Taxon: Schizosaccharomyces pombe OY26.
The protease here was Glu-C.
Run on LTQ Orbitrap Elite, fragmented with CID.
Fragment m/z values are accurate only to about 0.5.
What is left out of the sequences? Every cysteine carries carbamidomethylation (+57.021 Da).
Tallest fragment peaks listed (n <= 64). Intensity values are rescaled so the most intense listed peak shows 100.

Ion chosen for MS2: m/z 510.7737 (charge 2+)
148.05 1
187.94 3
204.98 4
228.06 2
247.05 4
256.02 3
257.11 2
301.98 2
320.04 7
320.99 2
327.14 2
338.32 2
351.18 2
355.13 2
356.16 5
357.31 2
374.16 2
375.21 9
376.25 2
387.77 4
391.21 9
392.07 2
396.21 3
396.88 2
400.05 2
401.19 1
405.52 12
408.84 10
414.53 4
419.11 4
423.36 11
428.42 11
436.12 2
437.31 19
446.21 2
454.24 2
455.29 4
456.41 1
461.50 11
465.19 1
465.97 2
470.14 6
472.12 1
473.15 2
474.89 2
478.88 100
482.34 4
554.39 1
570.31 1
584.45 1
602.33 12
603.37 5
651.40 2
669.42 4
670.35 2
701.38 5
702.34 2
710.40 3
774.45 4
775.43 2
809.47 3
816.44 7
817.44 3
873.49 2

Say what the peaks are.
b8²⁺ 437.31
y5 602.33
b8-H2O²⁺ 428.42
y7²⁺ 408.84
a4 391.21
y3 375.21
b3 320.04
y7 816.44
y6 701.38
y5 13C 603.37
y2 247.05
b7 774.45
b4 419.11
y8²⁺ 482.34
b2 204.98
y7 13C 817.44
b8 873.49
y3 13C 376.25
b7 13C 775.43
y6 13C 702.34
y1 148.05

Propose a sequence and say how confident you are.
GM(+15.99)DVVKKVE [0.99]

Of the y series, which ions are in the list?
y1, y2, y3, y5, y6, y7 and y8.

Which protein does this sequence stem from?
Peptidyl-prolyl cis-trans isomerase (ppi1, P18253), residues 133 to 141.